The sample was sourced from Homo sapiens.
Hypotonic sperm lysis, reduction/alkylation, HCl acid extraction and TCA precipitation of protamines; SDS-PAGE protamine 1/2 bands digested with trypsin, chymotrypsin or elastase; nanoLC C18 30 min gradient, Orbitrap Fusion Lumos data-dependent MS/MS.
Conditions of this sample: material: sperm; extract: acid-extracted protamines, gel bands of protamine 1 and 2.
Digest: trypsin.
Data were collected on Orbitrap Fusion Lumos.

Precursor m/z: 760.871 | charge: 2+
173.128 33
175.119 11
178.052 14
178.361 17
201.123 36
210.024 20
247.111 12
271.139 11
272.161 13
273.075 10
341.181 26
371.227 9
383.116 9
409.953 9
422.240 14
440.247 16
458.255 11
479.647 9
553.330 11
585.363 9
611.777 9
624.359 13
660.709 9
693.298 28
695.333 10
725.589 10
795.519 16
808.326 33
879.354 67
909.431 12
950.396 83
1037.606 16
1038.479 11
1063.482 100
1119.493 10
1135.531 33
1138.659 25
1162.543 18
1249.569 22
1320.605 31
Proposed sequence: TVASVLAADTQQC[Carboxymethyl]R - 99%
Modifications: carboxymethylation on C13 | Formula: C61H105N19O24S | Calculated mass: 1519.7301 Da | Bond coverage: 9 of 13 | Protein match: Fibrous sheath-interacting protein 2 (FSIP2, Q5CZC0) | Position in protein: 19-32 | Organism: Homo sapiens | Precursor neutral mass: 1519.727 Da | Stretches of unproven order: T1-V2, T10-C13
Ion assignments:
173.128 33 a2
175.119 11 y1
178.052 14 unassigned
178.361 17 unassigned
201.123 36 b2
210.024 20 unassigned
247.111 12 unassigned
271.139 11 unassigned
272.161 13 b3
273.075 10 unassigned
341.181 26 b4-H2O
371.227 9 int(ASVL)
383.116 9 unassigned
409.953 9 unassigned
422.240 14 unassigned
440.247 16 b5-H2O
458.255 11 b5
479.647 9 unassigned
553.330 11 b6-H2O
585.363 9 unassigned
611.777 9 unassigned
624.359 13 b7-H2O
660.709 9 unassigned
693.298 28 y5
695.333 10 unassigned
725.589 10 unassigned
795.519 16 unassigned
808.326 33 y6
879.354 67 y7
909.431 12 unassigned
950.396 83 y8
1037.606 16 unassigned
1038.479 11 unassigned
1063.482 100 y9
1119.493 10 unassigned
1135.531 33 unassigned
1138.659 25 unassigned
1162.543 18 y10
1249.569 22 y11
1320.605 31 y12